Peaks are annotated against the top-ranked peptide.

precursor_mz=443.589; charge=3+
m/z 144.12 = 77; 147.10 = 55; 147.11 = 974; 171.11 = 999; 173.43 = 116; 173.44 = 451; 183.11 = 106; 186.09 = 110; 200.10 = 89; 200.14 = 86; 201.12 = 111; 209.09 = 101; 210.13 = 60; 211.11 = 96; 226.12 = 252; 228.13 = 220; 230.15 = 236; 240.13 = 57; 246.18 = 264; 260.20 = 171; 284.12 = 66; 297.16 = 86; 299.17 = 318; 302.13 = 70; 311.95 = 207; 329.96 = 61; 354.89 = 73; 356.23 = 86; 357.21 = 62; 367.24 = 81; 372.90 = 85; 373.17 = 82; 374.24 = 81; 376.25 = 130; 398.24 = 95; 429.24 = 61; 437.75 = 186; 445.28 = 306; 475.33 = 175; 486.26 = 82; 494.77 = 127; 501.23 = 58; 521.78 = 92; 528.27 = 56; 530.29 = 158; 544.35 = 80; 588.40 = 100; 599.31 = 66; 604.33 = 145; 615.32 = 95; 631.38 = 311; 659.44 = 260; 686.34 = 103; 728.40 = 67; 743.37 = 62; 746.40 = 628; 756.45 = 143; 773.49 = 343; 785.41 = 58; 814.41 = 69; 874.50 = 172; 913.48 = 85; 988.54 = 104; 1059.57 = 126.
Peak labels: 147.11 (y1), 246.18 (y2), 374.24 (y3), 445.28 (y4), 544.35 (y5), 631.38 (y6), 746.40 (y7), 874.50 (y8), 437.75 (y8++), 988.54 (y9), 494.77 (y9++), 1059.57 (y10), 530.29 (y10++), 171.11 (b2), 785.41 (b8), 356.23 (y3-H2O), 357.21 (y3-NH3), 728.40 (y7-H2O), 429.24 (y8-NH3++), 486.26 (y9-NH3++), 521.78 (y10-NH3++), 186.09 (internal AN), 200.10 (internal AQ), 200.14 (internal QV-CO), 228.13 (internal QV), 284.12 (internal DSV-H2O), 299.17 (internal VAQ), 302.13 (internal DSV), 373.17 (internal DSVA), 398.24 (internal VAQV)
ID: VAVANKDSVAQVK, probability 99%
Modified residues: none
Formula: C57H101N17O19
Calculated mass: 1327.7460 Da
Matched intensity: 58%
Protein match: Aspartokinase (dapG, Q18BI5)
Residues the ladder does not order: V1-A2

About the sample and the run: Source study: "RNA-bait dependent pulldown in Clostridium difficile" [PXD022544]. Species sampled: Clostridioides difficile 630. The sample: strain: 630; material: cell lysate; extract: RNA-bait pull-down eluate (streptavidin beads). Proteins were subjected to digestion with trypsin. Instrument used: Orbitrap Fusion. Fragmentation used: HCD.